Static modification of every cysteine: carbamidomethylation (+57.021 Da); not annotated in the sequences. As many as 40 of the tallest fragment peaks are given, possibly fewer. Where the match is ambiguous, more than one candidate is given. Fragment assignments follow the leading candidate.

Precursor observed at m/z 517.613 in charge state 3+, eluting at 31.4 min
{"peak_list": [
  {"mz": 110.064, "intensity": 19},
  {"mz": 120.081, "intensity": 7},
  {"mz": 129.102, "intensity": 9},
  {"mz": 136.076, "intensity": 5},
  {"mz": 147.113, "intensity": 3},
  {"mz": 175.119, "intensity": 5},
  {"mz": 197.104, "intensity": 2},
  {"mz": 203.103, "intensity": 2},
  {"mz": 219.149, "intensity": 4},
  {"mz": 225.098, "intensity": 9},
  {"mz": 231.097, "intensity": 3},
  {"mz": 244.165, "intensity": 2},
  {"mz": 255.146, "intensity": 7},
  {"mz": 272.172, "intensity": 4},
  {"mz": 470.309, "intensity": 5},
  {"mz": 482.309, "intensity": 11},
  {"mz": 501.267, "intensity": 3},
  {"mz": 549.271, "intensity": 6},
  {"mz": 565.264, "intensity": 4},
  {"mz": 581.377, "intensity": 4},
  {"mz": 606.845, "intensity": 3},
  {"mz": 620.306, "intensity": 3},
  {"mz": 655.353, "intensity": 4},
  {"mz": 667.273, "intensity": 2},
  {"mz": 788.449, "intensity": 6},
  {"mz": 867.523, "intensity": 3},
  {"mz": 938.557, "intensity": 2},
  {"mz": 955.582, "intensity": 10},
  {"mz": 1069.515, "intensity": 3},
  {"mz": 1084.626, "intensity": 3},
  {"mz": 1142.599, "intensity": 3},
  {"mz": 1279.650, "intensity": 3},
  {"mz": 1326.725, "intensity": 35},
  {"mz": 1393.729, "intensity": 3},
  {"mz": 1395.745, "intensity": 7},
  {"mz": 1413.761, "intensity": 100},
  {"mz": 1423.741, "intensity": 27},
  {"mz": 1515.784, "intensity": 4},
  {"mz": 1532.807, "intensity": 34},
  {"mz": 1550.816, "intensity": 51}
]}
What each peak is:
m/z 175.119: y1
m/z 272.172: y2
m/z 482.309: y4
m/z 581.377: y5
m/z 955.582: y8
m/z 1084.626: y9
m/z 606.845: y10^2
m/z 1326.725: y11
m/z 1413.761: y12
m/z 225.098: b2
m/z 667.273: b6
m/z 1069.515: b9
m/z 1279.650: b11
m/z 255.146: y2-NH3
m/z 867.523: y7-NH3
m/z 938.557: y8-NH3
m/z 655.353: y11-NH3^2
m/z 1395.745: y12-H2O
m/z 197.104: a2
m/z 1550.816: parent
m/z 120.081: immonium F
Shortlist:
- HSNQEAFRVPIPR	secure, 99%
Modified residues: none
Formula: C68H107N23O19
Theoretical neutral mass: 1549.8114 Da
Protein's organism: Sordaria macrospora
Measured neutral mass: 1549.817 Da
Residues the ladder does not order: F7-R8, P10-I11

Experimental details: The sample was prepared from Sordaria macrospora. Sample conditions: strain: R19027 (wild type); genotype: wild type; genome: PRJNA391581; material: mycelium; time: 7 days; medium: BMM liquid medium; method: trypsin digestion, pH 8. The protease here was trypsin.